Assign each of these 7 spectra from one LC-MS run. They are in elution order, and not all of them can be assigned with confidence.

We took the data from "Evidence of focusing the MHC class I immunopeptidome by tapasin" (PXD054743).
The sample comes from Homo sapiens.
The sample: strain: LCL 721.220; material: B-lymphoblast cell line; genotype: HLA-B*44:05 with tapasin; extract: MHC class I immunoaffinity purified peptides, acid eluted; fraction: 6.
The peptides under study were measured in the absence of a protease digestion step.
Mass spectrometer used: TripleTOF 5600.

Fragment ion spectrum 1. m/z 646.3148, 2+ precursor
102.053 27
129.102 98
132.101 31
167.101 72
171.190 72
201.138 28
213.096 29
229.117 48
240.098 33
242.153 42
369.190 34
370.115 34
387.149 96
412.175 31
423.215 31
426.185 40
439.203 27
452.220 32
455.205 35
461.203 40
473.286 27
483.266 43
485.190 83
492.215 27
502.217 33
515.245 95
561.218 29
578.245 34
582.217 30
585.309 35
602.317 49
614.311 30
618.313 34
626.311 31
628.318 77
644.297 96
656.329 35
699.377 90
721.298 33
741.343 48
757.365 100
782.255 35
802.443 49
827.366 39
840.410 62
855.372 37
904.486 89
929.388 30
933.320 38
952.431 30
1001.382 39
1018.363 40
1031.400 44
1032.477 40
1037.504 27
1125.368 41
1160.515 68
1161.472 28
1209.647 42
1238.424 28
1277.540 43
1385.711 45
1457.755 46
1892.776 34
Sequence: KEQEELM[+15.9949]QQL [0.70]
Peak assignments: E immonium at 102.053 | y1 at 132.101 | b4 at 515.245 | precursor-CH4SO²⁺ at 614.311 | b5 at 644.297 | b6 at 757.365 | b7-CH4SO at 840.410 | b8 at 1032.477 | b9 at 1160.515

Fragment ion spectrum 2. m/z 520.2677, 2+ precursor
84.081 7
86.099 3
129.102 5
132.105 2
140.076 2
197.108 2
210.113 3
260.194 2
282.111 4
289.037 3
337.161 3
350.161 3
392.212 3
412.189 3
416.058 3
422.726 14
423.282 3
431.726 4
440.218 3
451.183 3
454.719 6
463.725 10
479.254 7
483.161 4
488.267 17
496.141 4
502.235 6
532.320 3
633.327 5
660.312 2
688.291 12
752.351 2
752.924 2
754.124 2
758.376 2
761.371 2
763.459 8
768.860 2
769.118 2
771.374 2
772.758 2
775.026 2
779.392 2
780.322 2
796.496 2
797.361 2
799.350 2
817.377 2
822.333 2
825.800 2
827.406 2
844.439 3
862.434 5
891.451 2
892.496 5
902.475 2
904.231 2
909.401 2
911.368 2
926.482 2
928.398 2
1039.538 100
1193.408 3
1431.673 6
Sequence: M[+15.9949]EARFEKL [0.55]
Peak assignments: K-NH3 immonium at 84.081 | L/I immonium at 86.099 | y2 at 260.194 | b7²⁺ at 454.719 | precursor-CH4SO²⁺ at 488.267 | y6 at 763.459 | b6 at 780.322 | y7 at 892.496

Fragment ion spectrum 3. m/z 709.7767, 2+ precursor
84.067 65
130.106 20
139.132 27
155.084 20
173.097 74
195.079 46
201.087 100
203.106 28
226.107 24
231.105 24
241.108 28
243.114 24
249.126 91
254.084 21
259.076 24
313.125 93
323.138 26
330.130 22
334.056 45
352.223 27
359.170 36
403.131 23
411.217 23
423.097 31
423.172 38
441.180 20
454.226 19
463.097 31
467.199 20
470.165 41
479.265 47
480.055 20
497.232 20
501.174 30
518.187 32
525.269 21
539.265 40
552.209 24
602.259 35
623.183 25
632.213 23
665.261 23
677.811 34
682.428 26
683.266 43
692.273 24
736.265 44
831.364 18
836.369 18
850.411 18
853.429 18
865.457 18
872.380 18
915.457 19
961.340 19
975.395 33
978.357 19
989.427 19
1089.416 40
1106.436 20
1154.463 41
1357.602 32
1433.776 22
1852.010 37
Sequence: not identified

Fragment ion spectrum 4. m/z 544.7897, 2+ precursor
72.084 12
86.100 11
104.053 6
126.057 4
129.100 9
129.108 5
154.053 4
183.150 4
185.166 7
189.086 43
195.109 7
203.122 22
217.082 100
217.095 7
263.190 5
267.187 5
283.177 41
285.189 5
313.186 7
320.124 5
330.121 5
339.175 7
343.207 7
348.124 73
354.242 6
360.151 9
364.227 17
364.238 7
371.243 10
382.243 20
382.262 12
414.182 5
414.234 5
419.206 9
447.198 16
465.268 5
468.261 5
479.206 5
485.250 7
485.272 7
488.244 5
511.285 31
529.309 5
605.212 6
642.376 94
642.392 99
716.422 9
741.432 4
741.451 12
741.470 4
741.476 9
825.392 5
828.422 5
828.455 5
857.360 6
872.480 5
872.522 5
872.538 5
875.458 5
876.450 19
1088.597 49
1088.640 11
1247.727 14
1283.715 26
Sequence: SEMVPGKVEL [0.90]
Mass error: +6.0 ppm | Share of listed intensity explained: 47% | Cleavages seen: 4 of 9
Peak assignments: M immonium at 104.053 | a2 at 189.086 | b2 at 217.082 | int. PGK at 283.177 | y6-NH3²⁺ at 313.186 | a3 at 320.124 | b3 at 348.124 | int. VPGK at 382.243 | int. GKVE at 414.234 | b4 at 447.198 | int. PGKVE at 511.285 | y6 at 642.376 | y7 at 741.451 | b8 at 828.422 | y8 at 872.480

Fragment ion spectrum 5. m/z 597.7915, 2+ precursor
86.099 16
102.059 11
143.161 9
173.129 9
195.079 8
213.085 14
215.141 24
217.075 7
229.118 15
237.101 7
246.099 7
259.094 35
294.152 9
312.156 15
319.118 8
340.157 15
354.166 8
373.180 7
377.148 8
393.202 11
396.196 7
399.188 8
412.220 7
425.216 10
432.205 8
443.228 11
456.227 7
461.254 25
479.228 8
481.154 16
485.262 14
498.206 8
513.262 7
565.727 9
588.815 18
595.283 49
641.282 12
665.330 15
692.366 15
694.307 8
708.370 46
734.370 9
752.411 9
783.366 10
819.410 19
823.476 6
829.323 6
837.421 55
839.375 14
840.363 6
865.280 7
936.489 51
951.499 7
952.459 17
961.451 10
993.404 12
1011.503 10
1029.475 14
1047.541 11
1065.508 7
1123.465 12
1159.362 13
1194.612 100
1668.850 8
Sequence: EEVEIGRDTF [0.98]
Mass error: +10.0 ppm | Share of listed intensity explained: 32% | Cleavages seen: 6 of 9
Peak assignments: L/I immonium at 86.099 | b2 at 259.094 | b3-H2O at 340.157 | y5 at 595.283 | y6 at 708.370 | y7-H2O at 819.410 | y7 at 837.421 | y8 at 936.489 | b9 at 1029.475 | y9 at 1065.508

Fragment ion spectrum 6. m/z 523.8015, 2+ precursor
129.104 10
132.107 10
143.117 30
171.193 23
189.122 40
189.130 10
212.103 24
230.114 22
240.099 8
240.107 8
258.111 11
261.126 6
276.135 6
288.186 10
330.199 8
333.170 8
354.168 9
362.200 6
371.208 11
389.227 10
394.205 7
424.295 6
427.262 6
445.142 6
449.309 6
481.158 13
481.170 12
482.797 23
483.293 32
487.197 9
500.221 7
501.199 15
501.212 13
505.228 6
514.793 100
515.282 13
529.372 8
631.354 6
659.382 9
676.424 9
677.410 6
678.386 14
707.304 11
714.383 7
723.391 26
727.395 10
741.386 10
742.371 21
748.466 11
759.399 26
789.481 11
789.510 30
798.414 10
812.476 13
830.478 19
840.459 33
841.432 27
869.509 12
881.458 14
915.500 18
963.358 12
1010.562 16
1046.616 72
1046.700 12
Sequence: QELM[+15.9949]KIVGI [0.90]
Mass error: +4.1 ppm | Share of listed intensity explained: 41% | Cleavages seen: 5 of 8
Peak assignments: y2 at 189.122 | a2 at 230.114 | b2-H2O at 240.099 | b2 at 258.111 | int. LM[+15.9949] at 261.126 | int. M[+15.9949]K at 276.135 | y6-NH3²⁺ at 330.199 | b3-NH3 at 354.168 | b6-H2O²⁺ at 371.208 | b4-H2O at 500.221 | b4-NH3 at 501.199 | precursor-H2O²⁺ at 514.793 | precursor-NH3²⁺ at 515.282 | y5 at 529.372 | y6-NH3 at 659.382 | b6-H2O at 741.386 | b6-NH3 at 742.371 | b6 at 759.399 | y7 at 789.481 | b7-H2O at 840.459 | b7-NH3 at 841.432 | b8 at 915.500

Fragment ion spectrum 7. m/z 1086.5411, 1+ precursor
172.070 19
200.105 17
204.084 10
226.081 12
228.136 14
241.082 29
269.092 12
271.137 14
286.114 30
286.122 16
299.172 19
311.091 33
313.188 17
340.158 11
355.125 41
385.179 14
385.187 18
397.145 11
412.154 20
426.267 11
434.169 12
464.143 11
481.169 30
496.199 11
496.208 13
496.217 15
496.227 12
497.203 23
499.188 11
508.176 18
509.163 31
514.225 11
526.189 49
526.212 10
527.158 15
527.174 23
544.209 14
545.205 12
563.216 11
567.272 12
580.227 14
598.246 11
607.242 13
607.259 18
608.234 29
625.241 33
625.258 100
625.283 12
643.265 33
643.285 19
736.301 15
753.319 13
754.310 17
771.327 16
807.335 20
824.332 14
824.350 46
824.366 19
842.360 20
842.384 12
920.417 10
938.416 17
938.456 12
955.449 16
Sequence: EENGNVQALL [0.90]
Mass error: -1.4 ppm | Share of listed intensity explained: 35% | Cleavages seen: 5 of 9
Peak assignments: int. NGN at 286.114 | int. VQA at 299.172 | int. QAL at 313.188 | b5-H2O at 526.189 | b5-NH3 at 527.174 | b5 at 544.209 | b6-H2O at 625.258 | b6 at 643.265 | b7-H2O at 753.319 | b7-NH3 at 754.310 | b7 at 771.327 | b8-H2O at 824.350 | b8 at 842.360 | b9-NH3 at 938.416 | b9 at 955.449